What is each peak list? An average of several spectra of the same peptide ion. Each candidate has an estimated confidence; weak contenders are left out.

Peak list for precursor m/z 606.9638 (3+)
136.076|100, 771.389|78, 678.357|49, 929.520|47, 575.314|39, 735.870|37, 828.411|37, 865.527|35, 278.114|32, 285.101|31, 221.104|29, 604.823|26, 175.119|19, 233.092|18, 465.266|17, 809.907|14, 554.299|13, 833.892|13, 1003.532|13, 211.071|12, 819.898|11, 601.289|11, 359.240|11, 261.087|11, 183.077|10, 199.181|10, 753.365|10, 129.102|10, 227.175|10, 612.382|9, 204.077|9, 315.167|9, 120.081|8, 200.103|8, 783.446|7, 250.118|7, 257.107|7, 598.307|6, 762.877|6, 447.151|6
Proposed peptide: YNADFTGEKYRDIAR (prob. 99%)
Elemental formula: C80H119N23O26; Bond coverage: 8 of 14; Organism: Escherichia coli; Order not shown by the fragments: G7-D12, I13-A14
Interpreted peaks: y1+ +R 175.119, y3+ +IA 359.240, y9++ 554.299, y10++ +T 604.823, y11++ +F 678.357, y12++ +D 735.870, y13++ +A 771.389, y14++ +N 828.411, b2+ +YN 278.114, y13-NH3++ 762.877, y14-NH3++ 819.898, b2-NH3+ 261.087, b4-NH3+ 447.151, a2+ 250.118, prec-NH3+++ 601.289, int GEK 315.167, imm(F) 120.081, imm(Y) 136.076

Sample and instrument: Source species: Escherichia coli. Fragmentation = HCD.